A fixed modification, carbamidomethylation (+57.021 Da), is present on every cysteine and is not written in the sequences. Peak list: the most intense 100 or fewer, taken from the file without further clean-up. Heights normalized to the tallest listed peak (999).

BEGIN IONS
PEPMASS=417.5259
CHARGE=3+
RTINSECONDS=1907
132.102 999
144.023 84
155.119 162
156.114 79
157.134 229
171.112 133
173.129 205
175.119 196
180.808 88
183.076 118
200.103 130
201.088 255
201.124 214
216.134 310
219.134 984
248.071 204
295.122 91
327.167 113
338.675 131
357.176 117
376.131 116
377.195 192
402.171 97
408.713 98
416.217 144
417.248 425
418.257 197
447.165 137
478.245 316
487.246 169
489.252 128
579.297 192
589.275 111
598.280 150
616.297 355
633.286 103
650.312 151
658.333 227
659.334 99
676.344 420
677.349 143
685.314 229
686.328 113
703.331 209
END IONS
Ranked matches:
  SCQAQPTTMAR, 99%
Modifications: only the fixed ones; Error: +1.2 ppm; Bonds covered: 8 of 10; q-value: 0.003; Protein: Kappa-casein (CSN3, P02668); Species: Bos taurus; Residues the ladder does not order: S1-C2, M9-A10
Ion assignments: [(175.119, "y1"), (248.071, "b2"), (327.167, "int(QPT)"), (338.675, "y6 2+"), (376.131, "b3"), (377.195, "y3"), (447.165, "b4"), (478.245, "y4"), (579.297, "y5"), (658.333, "y6-H2O"), (659.334, "y6-H2O iso1"), (676.344, "y6"), (677.349, "y6 iso1")]

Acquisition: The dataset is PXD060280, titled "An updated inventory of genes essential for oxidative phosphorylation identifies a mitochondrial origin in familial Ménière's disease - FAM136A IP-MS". The sample is from Homo sapiens. Peptides were produced with trypsin as the protease. MS2 spectra: HCD, acquired on Orbitrap Exploris 480.